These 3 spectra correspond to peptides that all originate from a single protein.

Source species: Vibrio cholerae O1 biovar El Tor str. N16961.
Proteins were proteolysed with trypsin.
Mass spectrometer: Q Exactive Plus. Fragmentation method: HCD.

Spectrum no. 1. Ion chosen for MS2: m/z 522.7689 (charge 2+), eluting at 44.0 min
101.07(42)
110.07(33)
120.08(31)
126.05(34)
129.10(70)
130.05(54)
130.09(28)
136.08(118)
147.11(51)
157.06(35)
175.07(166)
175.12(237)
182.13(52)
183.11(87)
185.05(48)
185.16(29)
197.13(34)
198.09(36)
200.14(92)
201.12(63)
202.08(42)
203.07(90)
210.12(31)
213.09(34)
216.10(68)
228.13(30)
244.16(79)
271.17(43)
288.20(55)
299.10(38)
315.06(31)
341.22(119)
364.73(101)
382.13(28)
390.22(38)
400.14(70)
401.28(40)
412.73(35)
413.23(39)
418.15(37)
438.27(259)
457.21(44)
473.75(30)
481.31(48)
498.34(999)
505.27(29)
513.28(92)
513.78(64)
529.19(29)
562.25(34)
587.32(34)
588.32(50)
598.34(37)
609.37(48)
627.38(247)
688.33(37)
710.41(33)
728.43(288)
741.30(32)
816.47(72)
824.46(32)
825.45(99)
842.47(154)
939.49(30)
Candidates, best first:
- DSNTEPLLR, 0.99
Matched peaks: 498.34 y_4, 728.43 y_6, 627.38 y_5, 175.12 y_1, 175.07 a_2, 842.47 y_7, 825.45 y_7-NH3, 203.07 b_2, 400.14 b_4-H2O, 216.10 int(NT), 288.20 y_2, 481.31 y_4-NH3, 609.37 y_5-H2O, 185.05 b_2-H2O, 271.17 y_2-NH3, 202.08 int(SN), 401.28 y_3, 413.23 y_7-NH3^2, 299.10 b_3-H2O, 418.15 b_4, 198.09 int(NT-H2O), 412.73 y_7-H2O^2, 710.41 y_6-H2O, 824.46 y_7-H2O, 529.19 b_5-H2O

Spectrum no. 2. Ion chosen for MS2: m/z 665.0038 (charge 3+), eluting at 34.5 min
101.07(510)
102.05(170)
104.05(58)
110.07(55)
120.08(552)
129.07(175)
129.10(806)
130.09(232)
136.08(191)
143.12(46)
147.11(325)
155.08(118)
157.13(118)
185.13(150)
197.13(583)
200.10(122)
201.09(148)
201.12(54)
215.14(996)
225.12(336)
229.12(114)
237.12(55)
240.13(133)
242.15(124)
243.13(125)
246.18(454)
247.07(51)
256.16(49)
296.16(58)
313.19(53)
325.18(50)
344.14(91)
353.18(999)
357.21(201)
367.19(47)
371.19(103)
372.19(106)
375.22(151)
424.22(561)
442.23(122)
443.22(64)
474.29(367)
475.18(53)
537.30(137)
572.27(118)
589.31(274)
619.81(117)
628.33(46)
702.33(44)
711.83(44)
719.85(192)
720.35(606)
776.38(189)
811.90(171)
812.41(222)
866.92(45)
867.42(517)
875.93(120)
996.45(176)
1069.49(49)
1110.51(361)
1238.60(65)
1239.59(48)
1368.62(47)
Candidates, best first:
- EIQALAEKNEFMDVEVK, 0.99
Matched peaks: 353.18 b_3-H2O, 215.14 a_2, 129.10 y_1-H2O, 720.35 y_6, 424.22 b_4-H2O, 120.08 immonium F, 867.42 y_7, 101.07 immonium Q, 246.18 y_2, 474.29 y_4, 1110.51 y_9, 225.12 b_2-H2O, 147.11 y_1, 589.31 y_5, 130.09 y_1-NH3, 812.41 y_14^2 M+1, 357.21 y_3-H2O, 719.85 y_12^2, 776.38 y_13^2, 996.45 y_8, 811.90 y_14^2, 102.05 a_1, 375.22 y_3, 185.13 int(AL), 201.09 int(AE), 537.30 b_5-H2O, 243.13 b_2, 242.15 int(IQ), 442.23 b_4, 200.10 int(QA), 875.93 y_15^2, 157.13 int(AL-CO), 619.81 y_10^2, 229.12 int(VE), 372.19 int(EKN), 371.19 b_3, 344.14 int(DVE), 1238.60 y_10, 443.22 int(AEKN), 104.05 immonium M, 201.12 int(VE-CO), 475.18 int(MDVE), 313.19 int(IQA), 247.07 int(MD), 256.16 int(ALA), 866.92 y_15-H2O^2

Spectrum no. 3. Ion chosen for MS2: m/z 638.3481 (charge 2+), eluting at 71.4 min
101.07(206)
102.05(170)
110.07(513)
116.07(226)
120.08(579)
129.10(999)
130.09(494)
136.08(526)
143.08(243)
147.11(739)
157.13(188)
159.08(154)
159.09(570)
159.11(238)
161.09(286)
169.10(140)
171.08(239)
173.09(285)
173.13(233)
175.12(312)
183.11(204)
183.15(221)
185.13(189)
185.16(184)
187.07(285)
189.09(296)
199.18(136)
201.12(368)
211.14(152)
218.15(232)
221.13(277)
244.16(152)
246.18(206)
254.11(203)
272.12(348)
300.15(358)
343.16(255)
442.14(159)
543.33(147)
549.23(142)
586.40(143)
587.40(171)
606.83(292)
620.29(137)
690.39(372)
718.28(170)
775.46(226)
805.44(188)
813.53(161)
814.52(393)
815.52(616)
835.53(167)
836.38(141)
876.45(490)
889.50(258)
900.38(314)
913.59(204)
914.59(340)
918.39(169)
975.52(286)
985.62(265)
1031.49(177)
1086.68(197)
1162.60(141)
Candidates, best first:
- LSWNTIDVVTK, 0.98
Matched peaks: 129.10 y_1-H2O, 147.11 y_1, 159.09 immonium W, 130.09 y_1-NH3, 201.12 b_2, 889.50 y_8, 173.13 a_2, 775.46 y_7, 183.11 b_2-H2O, 1162.60 y_10

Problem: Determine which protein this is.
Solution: Phosphomannomutase (rfbB, Q06951).

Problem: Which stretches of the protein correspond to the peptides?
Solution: EIQALAEKNEFMDVEVK (130-146), LSWNTIDVVTK (292-302), DSNTEPLLR (427-435).

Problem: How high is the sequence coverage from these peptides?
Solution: Residues covered: 37; residues in the protein: 463; coverage: 8%.